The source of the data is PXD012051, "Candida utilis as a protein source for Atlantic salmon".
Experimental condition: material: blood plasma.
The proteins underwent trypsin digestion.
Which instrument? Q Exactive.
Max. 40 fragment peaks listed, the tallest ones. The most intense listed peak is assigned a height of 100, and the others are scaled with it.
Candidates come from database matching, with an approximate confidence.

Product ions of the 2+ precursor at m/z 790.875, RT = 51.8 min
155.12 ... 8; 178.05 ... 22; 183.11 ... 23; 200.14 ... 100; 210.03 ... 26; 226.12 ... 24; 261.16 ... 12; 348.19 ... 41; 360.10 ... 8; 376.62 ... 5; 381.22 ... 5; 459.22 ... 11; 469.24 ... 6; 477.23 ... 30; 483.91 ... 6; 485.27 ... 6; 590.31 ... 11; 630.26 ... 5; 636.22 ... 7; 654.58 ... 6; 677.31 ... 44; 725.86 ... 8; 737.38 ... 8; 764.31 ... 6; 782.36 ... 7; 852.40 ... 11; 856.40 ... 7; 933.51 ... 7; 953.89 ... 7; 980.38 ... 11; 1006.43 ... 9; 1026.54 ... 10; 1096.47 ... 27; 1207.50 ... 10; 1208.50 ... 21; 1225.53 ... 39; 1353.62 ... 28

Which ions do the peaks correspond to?
y2+ (261.16), y3+ (348.19), y4+ (477.23), y5+ (590.31), y6+ (737.38), y7+ (852.40), y9+ (1096.47), y10+ (1225.53), y11+ (1353.62), y11++ (677.31), b4+ (485.27), y4-H2O+ (459.22), y10-H2O+ (1207.50), y10-NH3+ (1208.50), a2+ (200.14), precursor-NH3++ (782.36), internal-DED (360.10)

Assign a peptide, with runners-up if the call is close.
NIKEDEDFIESNK
Assignment confidence: 0.99
Close rivals: none

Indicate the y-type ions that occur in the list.
y2, y3, y4, y5, y6, y7, y9, y10 and y11.

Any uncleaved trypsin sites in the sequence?
Yes, 1; the enzyme did not cut after K3.

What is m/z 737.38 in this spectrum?
m/z 737.38: y6+, the last 6 residues (FIESNK), charge 1+.